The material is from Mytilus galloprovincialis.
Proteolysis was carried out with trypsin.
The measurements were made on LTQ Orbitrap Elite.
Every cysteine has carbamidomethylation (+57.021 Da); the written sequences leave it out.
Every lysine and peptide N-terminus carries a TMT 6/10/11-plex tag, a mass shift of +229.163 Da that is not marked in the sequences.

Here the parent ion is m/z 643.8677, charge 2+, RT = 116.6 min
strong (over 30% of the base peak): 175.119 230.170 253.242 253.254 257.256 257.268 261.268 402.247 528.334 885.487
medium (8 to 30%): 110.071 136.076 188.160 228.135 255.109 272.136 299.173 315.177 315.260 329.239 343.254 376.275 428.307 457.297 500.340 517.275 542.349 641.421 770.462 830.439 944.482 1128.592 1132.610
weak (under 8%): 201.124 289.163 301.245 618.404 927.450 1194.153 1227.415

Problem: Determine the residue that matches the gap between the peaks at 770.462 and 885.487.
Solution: The residue matching the gap of 115.025 is aspartate (D), residue mass 115.027.

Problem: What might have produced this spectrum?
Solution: LNALEDLNR 0.99

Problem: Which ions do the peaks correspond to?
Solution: 175.119 [y1+] | 289.163 [y2+] | 402.247 [y3+] | 517.275 [y4+] | 830.439 [y7+] | 944.482 [y8+] | 343.254 [b1+] | 457.297 [b2+] | 528.334 [b3+] | 641.421 [b4+] | 770.462 [b5+] | 885.487 [b6+] | 272.136 [y2-NH3+] | 927.450 [y8-NH3+] | 315.260 [a1+] | 500.340 [a3+] | 299.173 [internal NAL] | 230.170 [whole tag]